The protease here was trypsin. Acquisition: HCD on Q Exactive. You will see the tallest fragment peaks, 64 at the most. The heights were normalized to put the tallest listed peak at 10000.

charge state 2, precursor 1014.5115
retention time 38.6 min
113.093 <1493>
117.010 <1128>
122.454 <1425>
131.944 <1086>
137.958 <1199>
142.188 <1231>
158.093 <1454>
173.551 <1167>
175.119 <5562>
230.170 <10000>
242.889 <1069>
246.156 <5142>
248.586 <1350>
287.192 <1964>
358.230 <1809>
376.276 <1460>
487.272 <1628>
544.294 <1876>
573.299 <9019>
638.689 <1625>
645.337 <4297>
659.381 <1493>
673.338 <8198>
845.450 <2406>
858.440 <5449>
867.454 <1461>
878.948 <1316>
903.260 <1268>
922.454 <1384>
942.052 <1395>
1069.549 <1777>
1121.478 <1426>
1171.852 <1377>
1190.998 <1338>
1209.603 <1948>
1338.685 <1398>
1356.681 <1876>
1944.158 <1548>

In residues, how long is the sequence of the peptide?
18 residues long.

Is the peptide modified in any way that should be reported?
Yes, this peptide has a TMT 6/10/11-plex tag on the N-terminus.

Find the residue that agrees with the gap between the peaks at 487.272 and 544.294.
gap=57.022; residue=glycine (G); residue mass=57.021

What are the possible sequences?
[TMT6plex]-GAEGEPGIESGLEPTEAR
Confidence: secure
Other candidates: none close

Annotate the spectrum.
ion	m/z
tag ion	230.170
y5	573.299
b5	673.338
y1	175.119
y2	246.156
a5	645.337
b1	287.192
b4	544.294
b2	358.230
b3	487.272
y1-NH3	158.093

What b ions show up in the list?
b1, b2, b3, b4 and b5.

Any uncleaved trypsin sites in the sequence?
Missed sites: 0.